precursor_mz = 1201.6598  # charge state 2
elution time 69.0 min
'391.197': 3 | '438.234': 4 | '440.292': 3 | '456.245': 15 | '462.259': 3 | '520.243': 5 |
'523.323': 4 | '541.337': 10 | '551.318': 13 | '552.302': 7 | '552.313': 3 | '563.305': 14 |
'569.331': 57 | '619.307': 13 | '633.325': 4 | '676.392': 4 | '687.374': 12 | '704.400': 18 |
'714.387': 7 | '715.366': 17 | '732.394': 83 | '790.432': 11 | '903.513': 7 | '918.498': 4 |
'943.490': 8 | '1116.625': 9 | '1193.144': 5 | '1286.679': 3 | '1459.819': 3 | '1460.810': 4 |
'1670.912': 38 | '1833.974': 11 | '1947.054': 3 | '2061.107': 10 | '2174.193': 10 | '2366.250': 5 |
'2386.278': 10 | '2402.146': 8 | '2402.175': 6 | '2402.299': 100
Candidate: EVINLYPNPFVNVINITDISK
How sure: 95%
PTMs: none | Molecular formula: C111H176N26O33 | Calculated mass: 2401.2893 Da | Precursor mass error: +6.5 ppm | Matched intensity: 86% | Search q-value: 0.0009 | Protein match: T9SS C-terminal target domain-containing protein (D1632_13480, A0A3M7L7M7) | Protein positions: 840-860 | Taxon: Chryseobacterium nematophagum | Observed mass: 2401.305 Da | Residues whose order the peaks leave open: E1-V2, P7-N8, P9-V11, N12-V13, D18-K21
Fragment matches:
- 462.259: y(4)
- 563.305: y(5)
- 676.392: y(6)
- 790.432: y(7)
- 903.513: y(8)
- 1116.625: y(10)
- 1459.819: y(13)
- 1670.912: y(15)
- 1833.974: y(16)
- 1947.054: y(17)
- 2061.107: y(18)
- 2174.193: y(19)
- 456.245: b(4)
- 569.331: b(5)
- 732.394: b(6)
- 943.490: b(8)
- 1286.679: b(11)
- 438.234: b(4)-H2O
- 551.318: b(5)-H2O
- 552.302: b(5)-NH3
- 714.387: b(6)-H2O
- 715.366: b(6)-NH3
- 541.337: a(5)
- 704.400: a(6)
- 1193.144: precursor-NH3++
- 2402.299: precursor
- 391.197: internal NLY
- 1460.810: y(13) iso1

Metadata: Biological source: Chryseobacterium nematophagum. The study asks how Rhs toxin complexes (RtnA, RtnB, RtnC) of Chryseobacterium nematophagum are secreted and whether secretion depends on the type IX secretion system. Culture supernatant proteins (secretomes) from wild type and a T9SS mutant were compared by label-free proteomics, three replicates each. Conditions of this sample: material: culture supernatant (secreted proteins); genotype: wild type; time: overnight culture; extract: TCA precipitation. The protein sample was treated with trypsin for digestion. The experiment used timsTOF HT as its mass spectrometer.